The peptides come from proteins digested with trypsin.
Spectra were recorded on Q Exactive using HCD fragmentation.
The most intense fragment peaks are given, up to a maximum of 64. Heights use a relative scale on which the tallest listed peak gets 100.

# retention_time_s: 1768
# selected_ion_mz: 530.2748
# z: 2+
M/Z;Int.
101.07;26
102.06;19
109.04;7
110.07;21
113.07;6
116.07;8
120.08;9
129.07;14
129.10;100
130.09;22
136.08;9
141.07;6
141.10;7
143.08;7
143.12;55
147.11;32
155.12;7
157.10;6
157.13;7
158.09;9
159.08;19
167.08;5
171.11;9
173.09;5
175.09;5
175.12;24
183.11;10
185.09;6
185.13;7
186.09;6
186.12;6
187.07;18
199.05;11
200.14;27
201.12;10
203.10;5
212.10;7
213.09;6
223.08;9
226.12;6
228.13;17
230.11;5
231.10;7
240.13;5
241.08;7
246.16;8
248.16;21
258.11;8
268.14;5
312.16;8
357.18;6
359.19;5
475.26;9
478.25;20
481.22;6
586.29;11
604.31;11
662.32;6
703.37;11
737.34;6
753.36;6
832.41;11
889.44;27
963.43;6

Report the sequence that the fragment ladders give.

Charge 2+ and m/z 530.2748 put the neutral mass of the precursor at 1058.535 Da.

The y series goes from the C-terminus, and its starting value is water plus a proton (19.018):
y1 175.12: +156.10 = R
y ion 475.26: +300.14 = a gap that could be H + Y, or N + W
y ion 604.31: +129.05 = E
y ion 703.37: +99.06 = V
y ion 832.41: +129.04 = E
y ion 889.44: +57.03 = G
Whole peptide (MH+) minus the last y ion: 170.10 = L/I with the terminal +57.02

The b series goes from the N-terminus, and its starting value is a proton (1.007):
b1 171.11: +170.10 = L/I with the terminal +57.02
b2 228.13: +57.02 = G
b3 357.18: +129.05 = E

Putting the steps together: [+57.0215]-LGEVE[300.14 Da]R. This is not a full sequence. Any L could be I.

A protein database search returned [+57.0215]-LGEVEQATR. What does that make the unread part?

300.14 Da is QAT, whose residues add up to 300.143.
Calculated mass 1058.536 Da; observed 1058.535 Da.

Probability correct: 85%
Matched peaks: {"a1": 143.12, "y8": 889.44, "a2": 200.14, "Q immonium": 101.07, "y1": 175.12, "E immonium": 102.06, "b2": 228.13, "y7": 832.41, "y5-H2O": 586.29, "y6": 703.37, "y5": 604.31, "y1-NH3": 158.09, "b1": 171.11, "y4": 475.26, "b3": 357.18}